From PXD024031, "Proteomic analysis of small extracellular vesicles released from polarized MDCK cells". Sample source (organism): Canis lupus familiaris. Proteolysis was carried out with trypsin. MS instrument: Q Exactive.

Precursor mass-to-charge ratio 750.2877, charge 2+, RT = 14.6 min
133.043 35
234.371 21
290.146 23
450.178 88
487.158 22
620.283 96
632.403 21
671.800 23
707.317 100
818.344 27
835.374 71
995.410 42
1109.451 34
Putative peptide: ETC[+57.0215]NC[+57.0215]QSGIC[+57.0215]DR
Certainty: high
Molecular formula: C54H90N20O24S3 | Monoisotopic mass: 1498.5599 Da | Precursor error: +0.6 ppm | Explained intensity: 89% | Backbone bonds with an ion: 7 of 11 | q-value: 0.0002
Peak assignments: Imm-C(cam) (133.043), y2 (290.146), y3 (450.178), b4-H2O (487.158), y5 (620.283), y6 (707.317), y7-NH3 (818.344), y7 (835.374), y8 (995.410), y9 (1109.451)